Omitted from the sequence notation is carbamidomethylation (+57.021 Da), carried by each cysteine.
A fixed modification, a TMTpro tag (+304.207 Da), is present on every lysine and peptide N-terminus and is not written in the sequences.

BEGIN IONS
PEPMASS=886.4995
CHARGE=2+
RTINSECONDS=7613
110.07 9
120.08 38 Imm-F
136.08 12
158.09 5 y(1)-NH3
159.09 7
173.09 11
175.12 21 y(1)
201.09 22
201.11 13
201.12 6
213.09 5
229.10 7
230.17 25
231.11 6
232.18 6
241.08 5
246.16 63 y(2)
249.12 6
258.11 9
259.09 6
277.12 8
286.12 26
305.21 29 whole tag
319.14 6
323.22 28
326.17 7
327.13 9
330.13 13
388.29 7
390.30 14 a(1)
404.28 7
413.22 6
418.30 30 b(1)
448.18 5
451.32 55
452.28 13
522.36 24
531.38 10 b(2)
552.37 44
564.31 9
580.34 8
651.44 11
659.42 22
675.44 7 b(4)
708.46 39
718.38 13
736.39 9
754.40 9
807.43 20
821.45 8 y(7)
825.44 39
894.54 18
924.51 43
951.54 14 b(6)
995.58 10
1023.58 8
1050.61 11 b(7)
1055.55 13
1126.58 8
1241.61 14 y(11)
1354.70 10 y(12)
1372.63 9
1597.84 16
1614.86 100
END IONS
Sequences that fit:
- LLGSFEVFITDAR - very strong
Theoretical neutral mass: 1770.9841 Da; Error: +0.2 ppm; Explained intensity: 25%; Bond coverage: 7 of 12; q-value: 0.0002; Protein: Ribosomal L1 domain-containing protein 1 (Rsl1d1, Q8BVY0); Measured neutral mass: 1770.984 Da; Residues whose order the peaks leave open: G3-S4, F5-E6, F8-D11

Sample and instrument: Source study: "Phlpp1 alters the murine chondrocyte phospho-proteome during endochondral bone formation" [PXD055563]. Organism(s): Mus musculus. The sample: material: chondrocytes; extract: total protein (unenriched); fraction: 06. The proteins underwent trypsin digestion. Measured on Orbitrap Fusion Lumos.